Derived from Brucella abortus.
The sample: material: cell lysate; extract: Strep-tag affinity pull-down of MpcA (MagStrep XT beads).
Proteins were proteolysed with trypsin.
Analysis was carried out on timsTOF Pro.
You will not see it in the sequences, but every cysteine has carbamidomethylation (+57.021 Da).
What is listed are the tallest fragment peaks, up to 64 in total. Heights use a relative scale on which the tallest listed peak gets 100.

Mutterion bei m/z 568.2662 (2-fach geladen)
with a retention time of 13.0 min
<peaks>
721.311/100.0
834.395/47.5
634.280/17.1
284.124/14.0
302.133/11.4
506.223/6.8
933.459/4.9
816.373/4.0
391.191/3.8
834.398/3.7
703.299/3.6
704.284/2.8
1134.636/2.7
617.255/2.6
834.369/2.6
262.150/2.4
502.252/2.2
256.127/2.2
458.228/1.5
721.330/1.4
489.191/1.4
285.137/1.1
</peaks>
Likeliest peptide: DSVISQDESR
Estimated confidence: 99%
Molecular formula: C44H74N14O21
Mass error: +2.2 ppm
Explained intensity: 94%
Bonds covered: 7 of 9
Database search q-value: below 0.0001
Protein: Ribosome-recycling factor (frr, Q57CY0)
Position in protein: 146-155
Taxon: Brucella abortus
Precursor neutral mass: 1134.518 Da
What each peak is:
- 262.150: y2
- 284.124: b3-H2O
- 302.133: b3
- 391.191: y3
- 458.228: y8-H2O++
- 489.191: y4-NH3
- 502.252: b5
- 506.223: y4
- 617.255: y5-NH3
- 634.280: y5
- 703.299: y6-H2O
- 704.284: y6-NH3
- 721.311: y6
- 816.373: y7-H2O
- 834.395: y7
- 933.459: y8